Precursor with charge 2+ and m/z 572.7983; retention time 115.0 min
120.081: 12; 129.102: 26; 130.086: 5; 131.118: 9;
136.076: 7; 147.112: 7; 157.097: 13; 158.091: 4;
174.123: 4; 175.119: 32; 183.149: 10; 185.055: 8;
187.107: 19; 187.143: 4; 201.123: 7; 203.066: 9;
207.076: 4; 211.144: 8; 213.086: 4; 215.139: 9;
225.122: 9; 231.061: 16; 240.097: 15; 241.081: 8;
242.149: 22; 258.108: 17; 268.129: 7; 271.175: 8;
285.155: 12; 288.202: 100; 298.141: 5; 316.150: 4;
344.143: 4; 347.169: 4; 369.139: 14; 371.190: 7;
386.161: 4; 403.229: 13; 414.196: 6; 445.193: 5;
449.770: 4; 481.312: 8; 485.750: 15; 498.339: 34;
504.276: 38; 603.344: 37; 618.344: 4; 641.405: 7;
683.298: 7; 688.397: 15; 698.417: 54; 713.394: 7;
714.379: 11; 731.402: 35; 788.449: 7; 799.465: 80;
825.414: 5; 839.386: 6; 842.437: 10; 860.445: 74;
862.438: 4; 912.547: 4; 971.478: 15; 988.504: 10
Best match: (+43.01)-LQEQVTDLR 0.99
Elemental formula: C47H81N15O18
Monoisotopic mass: 1143.5884 Da
Mass error: -5.5 ppm
Protein: Nucleoprotein TPR (TPR, P12270)
Residues: 700-708
Species: Homo sapiens
Order not shown by the fragments: none
Fragment matches: a1 at 129.102 | b1 at 157.097 | y1-NH3 at 158.091 | y1 at 175.119 | VT internal at 201.123 | QE-H2O internal at 240.097 | QE internal at 258.108 | b2-NH3 at 268.129 | y2-NH3 at 271.175 | b2 at 285.155 | y2 at 288.202 | VTD-H2O internal at 298.141 | VTD internal at 316.150 | y3 at 403.229 | b3 at 414.196 | y8-H2O²⁺ at 485.750 | y4 at 504.276 | y5 at 603.344 | y6-H2O at 713.394 | y6-NH3 at 714.379 | y6 at 731.402 | b7-H2O at 839.386 | y7-H2O at 842.437 | y7 at 860.445 | y8-NH3 at 971.478 | y8 at 988.504

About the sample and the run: Organism of origin: Homo sapiens. Experimental condition: run type: fraction series; strain: HEK293; material: cells; dose: 250 µg peptide; fraction: 01. Proteolysis was carried out with trypsin. Ion dissociation was performed by HCD.